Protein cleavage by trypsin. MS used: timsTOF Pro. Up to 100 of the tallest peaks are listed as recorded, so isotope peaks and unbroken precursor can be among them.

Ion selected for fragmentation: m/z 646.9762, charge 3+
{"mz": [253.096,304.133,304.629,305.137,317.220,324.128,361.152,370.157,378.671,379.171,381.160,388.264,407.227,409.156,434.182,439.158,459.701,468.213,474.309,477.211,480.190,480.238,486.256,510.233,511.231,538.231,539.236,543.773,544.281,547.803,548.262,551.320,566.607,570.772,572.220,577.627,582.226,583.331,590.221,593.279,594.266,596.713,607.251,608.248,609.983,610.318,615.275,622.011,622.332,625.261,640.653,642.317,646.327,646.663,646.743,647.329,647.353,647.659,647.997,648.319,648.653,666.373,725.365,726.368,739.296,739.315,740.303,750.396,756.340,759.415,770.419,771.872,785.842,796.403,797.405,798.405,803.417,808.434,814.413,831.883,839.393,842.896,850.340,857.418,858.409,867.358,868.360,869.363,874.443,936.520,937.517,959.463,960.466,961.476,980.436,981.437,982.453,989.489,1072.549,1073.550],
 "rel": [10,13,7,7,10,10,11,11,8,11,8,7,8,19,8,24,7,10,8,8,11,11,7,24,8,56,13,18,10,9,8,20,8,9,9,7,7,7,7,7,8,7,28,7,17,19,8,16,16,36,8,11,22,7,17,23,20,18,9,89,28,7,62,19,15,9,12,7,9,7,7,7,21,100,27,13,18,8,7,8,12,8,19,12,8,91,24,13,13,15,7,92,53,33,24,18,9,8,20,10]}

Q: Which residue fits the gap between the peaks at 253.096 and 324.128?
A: For a gap of 71.032, the match is alanine (A), with residue mass 71.037.

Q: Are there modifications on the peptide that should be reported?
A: Yes. The peptide carries the following: propionamide on C12.

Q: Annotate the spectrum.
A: y3 +IGK (317.220), y5 +YA (551.320), y6 +C(+71.04) (725.365), y7 +A (796.403), y8 +Y (959.463), y8^2+ (480.238), y9 +L (1072.549), b2 +DH (253.096), b3 +A (324.128), b4 +D (439.158), b5 +V (538.231), b6 +S (625.261), b7 +N (739.296), b7^2+ (370.157), b8 +Q (867.358), b8^2+ (434.182), b9 +L (980.436), b6-18 (607.251), b6-18^2+ (304.133), b7-18^2+ (361.152), b8-17 (850.340), a5 (510.233), internal YAC(+71.04) (409.156), internal AC(+71.04)YA (480.190), internal YAC(+71.04)Y (572.220), a5 M+1 (511.231), b5 M+1 (539.236), y6 M+1 (726.368), b7 M+1 (740.303), y7 M+1 (797.405), y7 M+2 (798.405), b8 M+1 (868.360), b8 M+2 (869.363), y8 M+1 (960.466), y8 M+2 (961.476), b9 M+1 (981.437), y9 M+1 (1073.550)

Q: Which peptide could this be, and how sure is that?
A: DHADVSNQLYAC(+71.04)YAIGK
Estimated confidence: 99%

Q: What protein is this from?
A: V-type proton ATPase subunit B, brain isoform (ATP6V1B2, P21281), residues 414 to 430.